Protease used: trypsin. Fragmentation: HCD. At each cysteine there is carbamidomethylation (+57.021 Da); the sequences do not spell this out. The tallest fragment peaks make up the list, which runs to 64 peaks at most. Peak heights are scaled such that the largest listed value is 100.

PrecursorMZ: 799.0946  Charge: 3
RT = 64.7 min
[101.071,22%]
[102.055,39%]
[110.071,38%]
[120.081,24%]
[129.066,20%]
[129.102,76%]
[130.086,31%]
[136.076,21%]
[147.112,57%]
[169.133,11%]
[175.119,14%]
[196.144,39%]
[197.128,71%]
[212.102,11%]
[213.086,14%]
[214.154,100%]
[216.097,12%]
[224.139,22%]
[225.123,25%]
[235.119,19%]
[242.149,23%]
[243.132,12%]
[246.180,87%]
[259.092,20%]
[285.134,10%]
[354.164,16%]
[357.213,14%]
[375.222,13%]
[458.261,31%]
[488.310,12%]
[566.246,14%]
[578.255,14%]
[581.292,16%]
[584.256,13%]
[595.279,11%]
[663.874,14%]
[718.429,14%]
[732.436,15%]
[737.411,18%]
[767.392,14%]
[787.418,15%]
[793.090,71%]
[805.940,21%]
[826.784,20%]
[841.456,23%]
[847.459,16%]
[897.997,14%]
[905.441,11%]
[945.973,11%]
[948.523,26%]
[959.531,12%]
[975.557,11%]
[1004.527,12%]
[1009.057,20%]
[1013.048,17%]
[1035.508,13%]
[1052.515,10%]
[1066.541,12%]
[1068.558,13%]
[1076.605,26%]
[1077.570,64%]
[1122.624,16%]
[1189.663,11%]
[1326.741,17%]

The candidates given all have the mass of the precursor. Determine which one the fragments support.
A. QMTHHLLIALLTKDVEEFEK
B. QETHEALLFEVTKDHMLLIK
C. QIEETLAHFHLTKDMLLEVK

C

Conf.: very high
Assignments:
214.154 → a2
246.180 → y2
129.102 → y1-H2O
793.090 → parent-H2O³⁺
1077.570 → y18²⁺
147.112 → y1
102.055 → imm. E
110.071 → imm. H
130.086 → y1-NH3
458.261 → internal LTKD
948.523 → y16²⁺
1076.605 → y9
225.123 → b2-NH3
120.081 → imm. F
242.149 → b2
841.456 → y14²⁺
101.071 → a1
224.139 → b2-H2O
805.940 → y13²⁺
259.092 → internal EE
737.411 → y12²⁺
1013.048 → y17²⁺
1326.741 → y11
354.164 → b3-NH3
847.459 → y7
732.436 → y6
767.392 → b7-H2O
357.213 → y3-H2O
897.997 → y15²⁺
663.874 → y11²⁺
375.222 → y3
1068.558 → y18-H2O²⁺
584.256 → b5-NH3
488.310 → y4
1004.527 → y17-NH3²⁺
1066.541 → b18-H2O²⁺
243.132 → internal IE
975.557 → y8
595.279 → b10-NH3²⁺
945.973 → b16-NH3²⁺
905.441 → b8-NH3
1052.515 → b9-NH3
285.134 → internal HF